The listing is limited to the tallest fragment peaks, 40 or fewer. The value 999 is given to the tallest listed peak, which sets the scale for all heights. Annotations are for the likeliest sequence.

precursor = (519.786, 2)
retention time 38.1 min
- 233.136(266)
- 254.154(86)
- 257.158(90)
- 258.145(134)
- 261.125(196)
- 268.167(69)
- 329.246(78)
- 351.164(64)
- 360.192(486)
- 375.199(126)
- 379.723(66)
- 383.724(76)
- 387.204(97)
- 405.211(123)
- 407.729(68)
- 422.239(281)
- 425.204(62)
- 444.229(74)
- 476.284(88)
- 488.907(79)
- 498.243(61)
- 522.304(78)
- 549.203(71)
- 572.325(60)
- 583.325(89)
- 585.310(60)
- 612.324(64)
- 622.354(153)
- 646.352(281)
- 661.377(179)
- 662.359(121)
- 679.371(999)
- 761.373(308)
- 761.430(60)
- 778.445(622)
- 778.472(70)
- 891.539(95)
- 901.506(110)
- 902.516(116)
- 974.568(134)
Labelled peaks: 422.239 y3 | 622.354 y5 | 679.371 y6 | 778.445 y7 | 891.539 y8 | 261.125 b2 | 360.192 b3 | 257.158 y2-H2O | 258.145 y2-NH3 | 405.211 y3-NH3 | 661.377 y6-H2O | 662.359 y6-NH3 | 761.430 y7-NH3 | 233.136 a2 | 375.199 internal-VFQ
Call: M[Oxidation]LVGTVFQK
Match probability: 0.99
Alternatives: -
Modifications: oxidation on M1
Chemical formula: C47H79N11O13S
Calculated monoisotopic mass: 1037.5580 Da
Intensity explained: 62%
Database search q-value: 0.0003
Protein's organism: Bos taurus
Order taken from the database: T5-V6, F7-K9

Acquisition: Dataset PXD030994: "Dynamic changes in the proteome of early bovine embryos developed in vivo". Sample from Bos taurus. The enzyme used for digestion was trypsin. Measurements were performed with timsTOF Pro as the instrument.